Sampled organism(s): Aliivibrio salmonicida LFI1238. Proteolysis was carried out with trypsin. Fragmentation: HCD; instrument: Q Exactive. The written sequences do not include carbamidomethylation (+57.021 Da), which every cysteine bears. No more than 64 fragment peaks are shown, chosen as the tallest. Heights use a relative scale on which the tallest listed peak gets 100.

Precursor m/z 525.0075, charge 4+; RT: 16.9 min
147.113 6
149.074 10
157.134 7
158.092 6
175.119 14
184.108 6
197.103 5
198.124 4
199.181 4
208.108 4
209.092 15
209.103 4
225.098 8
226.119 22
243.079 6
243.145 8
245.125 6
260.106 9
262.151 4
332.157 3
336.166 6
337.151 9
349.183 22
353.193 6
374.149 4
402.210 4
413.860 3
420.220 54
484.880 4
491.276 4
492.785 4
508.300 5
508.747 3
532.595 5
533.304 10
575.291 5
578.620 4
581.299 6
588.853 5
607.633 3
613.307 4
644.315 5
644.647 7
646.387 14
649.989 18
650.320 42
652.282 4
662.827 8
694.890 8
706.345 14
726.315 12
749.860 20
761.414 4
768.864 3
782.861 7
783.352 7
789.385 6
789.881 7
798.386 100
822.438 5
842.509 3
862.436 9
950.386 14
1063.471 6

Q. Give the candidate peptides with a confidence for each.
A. MQNKPSSYDREDLLASSR
Conf.: very high, 99%

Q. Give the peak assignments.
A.
y1-NH3: 158.092
y1: 175.119
b2-NH3: 243.079
internal NK: 243.145
y2-NH3: 245.125
b2: 260.106
y2: 262.151
y3-NH3: 332.157
y3: 349.183
b3: 374.149
y4-H2O: 402.210
y4: 420.220
y14³⁺: 532.595
y5: 533.304
y15³⁺: 575.291
y10²⁺: 581.299
y16³⁺: 613.307
y6: 646.387
y11²⁺: 662.827
y12²⁺: 706.345
b12²⁺: 726.315
y13²⁺: 749.860
y7: 761.414
b13²⁺: 782.861
y14-H2O²⁺: 789.385
y14-NH3²⁺: 789.881
y14²⁺: 798.386
y15²⁺: 862.436

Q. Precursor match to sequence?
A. A theoretical m/z of 525.0062 puts the error at +2.5 ppm.

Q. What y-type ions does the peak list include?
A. y1, y2, y3, y4, y5, y6, y7, y10, y11, y12, y13, y14, y15 and y16.

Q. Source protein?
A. 3-hydroxydecanoyl-[acyl-carrier-protein] dehydratase (fabA, B6ELS3), residues 1 to 18.

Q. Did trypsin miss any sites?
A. 1 left uncut: after R10.